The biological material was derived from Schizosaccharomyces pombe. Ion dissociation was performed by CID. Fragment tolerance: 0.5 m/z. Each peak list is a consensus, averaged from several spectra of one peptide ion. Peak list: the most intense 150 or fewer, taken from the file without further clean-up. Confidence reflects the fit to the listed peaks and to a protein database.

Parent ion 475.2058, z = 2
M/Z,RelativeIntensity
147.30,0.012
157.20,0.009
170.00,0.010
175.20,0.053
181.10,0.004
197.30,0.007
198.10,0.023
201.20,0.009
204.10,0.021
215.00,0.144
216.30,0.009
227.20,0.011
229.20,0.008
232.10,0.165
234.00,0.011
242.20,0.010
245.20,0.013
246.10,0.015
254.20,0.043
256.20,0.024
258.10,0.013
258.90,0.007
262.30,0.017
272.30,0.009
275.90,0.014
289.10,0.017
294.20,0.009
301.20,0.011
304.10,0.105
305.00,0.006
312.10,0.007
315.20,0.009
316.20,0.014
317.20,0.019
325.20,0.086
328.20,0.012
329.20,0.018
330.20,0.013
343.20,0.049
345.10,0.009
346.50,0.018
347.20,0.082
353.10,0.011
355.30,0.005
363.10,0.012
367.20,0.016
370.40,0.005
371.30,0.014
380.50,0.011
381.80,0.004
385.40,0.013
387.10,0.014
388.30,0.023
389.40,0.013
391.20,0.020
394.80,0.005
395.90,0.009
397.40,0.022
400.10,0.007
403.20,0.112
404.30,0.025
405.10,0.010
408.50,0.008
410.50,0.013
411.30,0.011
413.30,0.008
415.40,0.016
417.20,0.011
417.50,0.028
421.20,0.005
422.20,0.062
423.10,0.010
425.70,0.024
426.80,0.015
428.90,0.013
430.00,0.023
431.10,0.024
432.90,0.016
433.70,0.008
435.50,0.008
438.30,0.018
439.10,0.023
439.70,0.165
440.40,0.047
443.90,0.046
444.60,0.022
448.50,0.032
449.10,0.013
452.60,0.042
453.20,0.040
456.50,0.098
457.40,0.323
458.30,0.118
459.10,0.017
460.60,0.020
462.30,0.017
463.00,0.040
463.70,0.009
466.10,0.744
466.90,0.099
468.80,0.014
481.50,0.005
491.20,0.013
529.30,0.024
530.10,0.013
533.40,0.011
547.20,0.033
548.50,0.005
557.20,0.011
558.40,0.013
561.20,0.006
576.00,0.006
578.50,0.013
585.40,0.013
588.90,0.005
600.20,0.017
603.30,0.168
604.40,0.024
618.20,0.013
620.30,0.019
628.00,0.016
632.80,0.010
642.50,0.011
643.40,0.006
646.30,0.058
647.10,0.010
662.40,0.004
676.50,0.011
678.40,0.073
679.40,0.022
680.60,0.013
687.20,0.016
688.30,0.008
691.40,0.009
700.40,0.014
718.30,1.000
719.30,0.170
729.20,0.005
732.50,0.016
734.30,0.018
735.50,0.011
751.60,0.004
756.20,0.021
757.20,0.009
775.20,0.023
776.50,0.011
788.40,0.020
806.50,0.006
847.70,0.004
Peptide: AC(cam)DEAVER (high)
Elemental formula: C36H60N12O16S | Order not shown by the fragments: E4-A5
Peak assignments: 175.20 [y1]; 204.10 [a2]; 232.10 [b2]; 304.10 [y2]; 347.20 [b3]; 403.20 [y3]; 404.30 [y3 isotope]; 439.70 [y7++]; 466.10 [prec-H2O++]; 529.30 [b5-H2O]; 547.20 [b5]; 603.30 [y5]; 604.40 [y5 isotope]; 646.30 [b6]; 718.30 [y6]; 719.30 [y6 isotope]; 775.20 [b7]